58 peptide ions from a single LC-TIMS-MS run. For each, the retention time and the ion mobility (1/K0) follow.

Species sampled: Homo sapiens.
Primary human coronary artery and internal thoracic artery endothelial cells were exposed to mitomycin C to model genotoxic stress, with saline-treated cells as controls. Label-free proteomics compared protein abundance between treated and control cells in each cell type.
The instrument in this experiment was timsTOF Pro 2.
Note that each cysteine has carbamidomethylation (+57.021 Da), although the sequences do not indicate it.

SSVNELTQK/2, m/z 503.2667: 10.0 min, 1/K0 0.814
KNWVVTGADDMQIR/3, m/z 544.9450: 29.6 min, 1/K0 0.794
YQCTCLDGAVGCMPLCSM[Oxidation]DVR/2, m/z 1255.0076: 38.5 min, 1/K0 1.258
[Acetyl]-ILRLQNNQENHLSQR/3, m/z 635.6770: 30.2 min, 1/K0 0.904
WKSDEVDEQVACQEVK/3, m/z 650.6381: 18.2 min, 1/K0 0.835
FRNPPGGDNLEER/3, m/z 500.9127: 11.9 min, 1/K0 0.769
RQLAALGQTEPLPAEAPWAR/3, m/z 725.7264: 42.0 min, 1/K0 0.876
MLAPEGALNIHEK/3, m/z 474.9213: 26.2 min, 1/K0 0.821
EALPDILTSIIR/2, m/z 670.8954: 61.2 min, 1/K0 0.949
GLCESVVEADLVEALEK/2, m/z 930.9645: 58.0 min, 1/K0 1.122
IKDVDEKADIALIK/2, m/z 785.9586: 23.9 min, 1/K0 1.027
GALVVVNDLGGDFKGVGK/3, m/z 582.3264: 43.1 min, 1/K0 0.856
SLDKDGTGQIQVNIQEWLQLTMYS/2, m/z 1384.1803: 62.4 min, 1/K0 1.363
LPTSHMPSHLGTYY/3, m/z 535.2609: 27.4 min, 1/K0 0.770
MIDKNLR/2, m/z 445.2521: 8.7 min, 1/K0 0.810
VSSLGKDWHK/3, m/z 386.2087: 9.5 min, 1/K0 0.700
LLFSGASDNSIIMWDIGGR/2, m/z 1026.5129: 60.1 min, 1/K0 1.164
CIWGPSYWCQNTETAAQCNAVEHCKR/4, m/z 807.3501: 33.9 min, 1/K0 0.941
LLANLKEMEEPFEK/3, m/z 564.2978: 41.6 min, 1/K0 0.849
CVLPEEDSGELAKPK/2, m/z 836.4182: 20.2 min, 1/K0 1.088
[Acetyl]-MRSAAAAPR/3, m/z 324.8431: 5.3 min, 1/K0 0.718
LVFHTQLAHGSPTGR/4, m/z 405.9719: 18.2 min, 1/K0 0.782
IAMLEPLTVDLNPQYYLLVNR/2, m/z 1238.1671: 62.1 min, 1/K0 1.316
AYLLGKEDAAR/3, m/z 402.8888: 14.7 min, 1/K0 0.743
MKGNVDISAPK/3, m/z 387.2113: 12.4 min, 1/K0 0.762
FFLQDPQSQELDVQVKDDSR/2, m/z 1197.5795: 39.1 min, 1/K0 1.268
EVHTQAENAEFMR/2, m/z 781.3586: 14.7 min, 1/K0 1.000
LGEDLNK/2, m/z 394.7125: 9.6 min, 1/K0 0.725
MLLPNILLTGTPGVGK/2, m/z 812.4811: 59.7 min, 1/K0 1.053
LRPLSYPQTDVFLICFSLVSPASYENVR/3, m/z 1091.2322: 61.6 min, 1/K0 1.093
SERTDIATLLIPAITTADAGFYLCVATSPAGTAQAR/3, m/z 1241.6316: 62.2 min, 1/K0 1.157
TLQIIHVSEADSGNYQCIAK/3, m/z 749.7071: 33.7 min, 1/K0 0.965
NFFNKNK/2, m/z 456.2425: 29.0 min, 1/K0 0.811
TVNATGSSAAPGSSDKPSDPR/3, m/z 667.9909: 8.3 min, 1/K0 0.871
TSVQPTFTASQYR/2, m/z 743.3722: 21.4 min, 1/K0 0.992
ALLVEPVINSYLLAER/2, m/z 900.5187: 59.1 min, 1/K0 1.128
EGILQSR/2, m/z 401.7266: 12.6 min, 1/K0 0.759
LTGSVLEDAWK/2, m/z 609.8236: 36.6 min, 1/K0 0.896
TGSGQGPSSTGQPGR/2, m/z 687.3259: 6.1 min, 1/K0 0.924
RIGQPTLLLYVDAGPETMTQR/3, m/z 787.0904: 50.3 min, 1/K0 0.901
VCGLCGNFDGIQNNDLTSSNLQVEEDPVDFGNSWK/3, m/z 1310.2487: 54.8 min, 1/K0 1.149
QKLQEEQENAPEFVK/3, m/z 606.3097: 17.7 min, 1/K0 0.872
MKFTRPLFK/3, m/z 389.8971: 21.3 min, 1/K0 0.734
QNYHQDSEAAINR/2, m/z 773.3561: 8.0 min, 1/K0 1.003
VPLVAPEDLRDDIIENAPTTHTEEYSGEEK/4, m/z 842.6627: 45.2 min, 1/K0 0.999
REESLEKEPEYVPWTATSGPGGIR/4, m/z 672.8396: 34.1 min, 1/K0 0.955
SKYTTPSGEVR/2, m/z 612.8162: 8.2 min, 1/K0 0.891
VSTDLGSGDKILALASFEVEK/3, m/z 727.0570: 53.3 min, 1/K0 0.997
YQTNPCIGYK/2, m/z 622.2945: 15.1 min, 1/K0 0.891
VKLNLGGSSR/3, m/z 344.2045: 13.4 min, 1/K0 0.738
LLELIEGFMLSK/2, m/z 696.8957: 61.6 min, 1/K0 0.987
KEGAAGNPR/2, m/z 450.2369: 7.9 min, 1/K0 0.799
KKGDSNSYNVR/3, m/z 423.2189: 5.6 min, 1/K0 0.734
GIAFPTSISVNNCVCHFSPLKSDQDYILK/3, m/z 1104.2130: 52.5 min, 1/K0 1.133
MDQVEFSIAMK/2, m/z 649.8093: 38.8 min, 1/K0 0.937
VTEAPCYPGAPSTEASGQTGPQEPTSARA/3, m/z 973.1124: 21.7 min, 1/K0 0.987
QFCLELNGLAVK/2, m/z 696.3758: 49.7 min, 1/K0 1.011
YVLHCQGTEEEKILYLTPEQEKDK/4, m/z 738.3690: 29.3 min, 1/K0 0.959